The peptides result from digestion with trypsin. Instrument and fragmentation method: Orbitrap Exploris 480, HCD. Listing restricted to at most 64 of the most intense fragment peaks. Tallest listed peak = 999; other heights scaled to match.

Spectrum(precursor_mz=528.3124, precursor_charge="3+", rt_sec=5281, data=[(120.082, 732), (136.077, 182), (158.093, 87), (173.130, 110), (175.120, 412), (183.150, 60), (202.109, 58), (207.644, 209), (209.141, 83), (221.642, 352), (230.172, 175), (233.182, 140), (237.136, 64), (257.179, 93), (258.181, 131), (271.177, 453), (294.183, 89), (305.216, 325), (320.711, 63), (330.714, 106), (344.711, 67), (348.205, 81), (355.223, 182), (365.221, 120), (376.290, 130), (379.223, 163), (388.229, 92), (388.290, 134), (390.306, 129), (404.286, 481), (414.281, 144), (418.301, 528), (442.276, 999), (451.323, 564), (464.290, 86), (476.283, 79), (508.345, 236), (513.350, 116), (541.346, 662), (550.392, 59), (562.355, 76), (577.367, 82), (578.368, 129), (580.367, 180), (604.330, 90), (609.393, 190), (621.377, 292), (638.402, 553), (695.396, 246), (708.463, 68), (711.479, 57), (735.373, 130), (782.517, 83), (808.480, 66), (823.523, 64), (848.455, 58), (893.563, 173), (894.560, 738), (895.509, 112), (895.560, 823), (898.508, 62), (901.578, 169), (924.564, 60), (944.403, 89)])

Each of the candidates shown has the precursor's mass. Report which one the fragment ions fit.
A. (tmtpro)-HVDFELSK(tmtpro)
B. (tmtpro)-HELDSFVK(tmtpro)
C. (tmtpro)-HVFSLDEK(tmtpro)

(tmtpro)-HVFSLDEK(tmtpro), candidate C. Tally of matched b and y ions: 5 for A, 4 for B and 12 for C.

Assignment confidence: high
What each peak is: 120.082 is F immonium, 221.642 is b1 2+, 271.177 is b2 2+, 305.216 is whole tag, 344.711 is b3 2+, 348.205 is y3 2+, 379.223 is b4-H2O 2+, 388.229 is b4 2+, 414.281 is a1, 442.276 is b1, 451.323 is y1, 513.350 is a2, 541.346 is b2, 562.355 is y2-H2O, 580.367 is y2, 695.396 is y3, 808.480 is y4, 895.509 is y5